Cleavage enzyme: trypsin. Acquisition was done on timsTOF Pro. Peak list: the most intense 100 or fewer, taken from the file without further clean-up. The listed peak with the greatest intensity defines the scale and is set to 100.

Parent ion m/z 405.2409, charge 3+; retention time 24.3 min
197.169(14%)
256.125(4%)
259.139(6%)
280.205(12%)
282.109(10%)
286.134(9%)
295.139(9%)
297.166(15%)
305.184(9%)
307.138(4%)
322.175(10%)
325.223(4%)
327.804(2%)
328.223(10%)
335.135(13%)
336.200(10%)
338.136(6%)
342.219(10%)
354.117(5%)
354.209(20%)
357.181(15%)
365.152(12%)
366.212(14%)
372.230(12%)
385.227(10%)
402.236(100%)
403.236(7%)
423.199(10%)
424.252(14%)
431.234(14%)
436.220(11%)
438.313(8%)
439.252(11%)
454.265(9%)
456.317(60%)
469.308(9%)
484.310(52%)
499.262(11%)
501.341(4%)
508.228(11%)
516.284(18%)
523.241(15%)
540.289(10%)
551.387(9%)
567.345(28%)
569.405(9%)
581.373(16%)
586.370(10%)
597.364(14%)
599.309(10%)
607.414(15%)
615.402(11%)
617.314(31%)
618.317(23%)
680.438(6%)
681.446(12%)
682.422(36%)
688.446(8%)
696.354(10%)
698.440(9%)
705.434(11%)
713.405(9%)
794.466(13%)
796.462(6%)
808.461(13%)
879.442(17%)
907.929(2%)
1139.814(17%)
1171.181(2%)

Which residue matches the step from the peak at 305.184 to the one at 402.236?
The spacing comes out at 97.052. That corresponds to proline (P), residue mass 97.053.

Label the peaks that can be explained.
y3 +SAK (305.184); y4 +P (402.236); y5 +N (516.284); y6 +T (617.314); b4 (484.310); b6 +IT (698.440); y6-H2O (599.309); b3-NH3 (354.209); b6-H2O (680.438); b7-H2O (794.466); a4 (456.317); int(LIT) (328.223); y4 isotope (403.236); y6 isotope (618.317)

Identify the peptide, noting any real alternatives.
KIELITNPSAK
Estimated probability: 0.95

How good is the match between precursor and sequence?
Taking 405.2432 as the calculated m/z, the error equals -5.7 ppm.

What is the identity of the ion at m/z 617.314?
The peak at m/z 617.314 is assigned to y6, which represents the last 6 residues (TNPSAK), charge 1+.

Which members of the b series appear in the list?
b4 and b6.

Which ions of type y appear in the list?
y3, y4, y5 and y6.